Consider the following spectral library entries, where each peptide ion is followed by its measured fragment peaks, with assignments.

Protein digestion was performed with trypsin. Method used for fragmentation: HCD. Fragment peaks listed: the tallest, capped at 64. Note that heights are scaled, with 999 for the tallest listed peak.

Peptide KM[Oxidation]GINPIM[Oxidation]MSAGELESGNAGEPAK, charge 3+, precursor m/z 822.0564
120.081 10
129.103 42 y1-18
130.087 13 y1-17
136.076 15
147.113 36 y1
175.120 45
183.150 19
187.072 20
215.140 13
218.151 13 y2
243.135 16
279.084 15
315.204 125 y3
329.178 15 b6^2
348.106 11
358.181 22 internal-PIM[Oxidation]
371.202 12
371.719 25
385.716 12 b7^2
388.232 230
446.246 12 b4
457.255 10
459.236 31 b8^2
485.248 16
486.236 12
501.269 26 y5
503.260 38
543.262 13 b5-17
559.264 11 b10-18^2
560.288 76 b5
572.306 23 y6
632.301 11 b12^2
686.350 11 y7
706.433 11
743.371 42 y8
770.426 40 b7
802.429 16
803.414 37
820.433 999
830.403 87 y9
853.468 11 b8-64
917.461 25 b8
941.437 15 y10-18
959.446 74 y10
1048.498 10 b9
1072.532 45 y11
1168.588 14
1201.570 12 y12
1258.594 41 y13
1329.631 20 y14
1392.654 10
Match probability: 98%

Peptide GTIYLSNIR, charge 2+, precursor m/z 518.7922
110.072 98
113.071 59
116.071 25
120.081 61
129.103 130
130.087 46
131.082 84 a2
136.076 344 imm. Y
141.066 70 b2-18
143.119 23
147.113 88
158.093 40 y1-17
159.077 96 b2
159.093 31
169.134 34
171.114 50
173.129 26 internal-LS-28
175.120 207 y1
181.098 45
183.150 24
187.145 57 internal-TI-28
197.129 25 internal-TI-18
199.108 84
199.181 32
200.141 25 internal-NI-28
201.123 41 internal-LS
202.083 41 internal-SN
211.144 24
215.140 29 internal-TI
226.121 29
226.156 80
227.103 100
228.136 23 internal-NI
244.166 29 a3
249.161 212 internal-IY-28
251.151 24
254.151 323 b3-18
261.158 23
271.178 40 y2-17
272.160 65 b3
277.155 99 internal-IY
288.204 56 y2
294.183 26
310.177 29
315.169 37 internal-LSN
402.246 65 y3
431.243 34 y7-17^2
459.258 40
470.786 45
472.252 37 y4-17
489.279 474 y4
584.352 33 y5-18
585.341 24 y5-17
591.307 23
602.364 667 y5
643.395 26
723.428 30
742.462 33
747.418 33 y6-18
748.404 39 y6-17
765.428 999 y6
808.386 26
843.503 67
878.512 128 y7
Match probability: 98%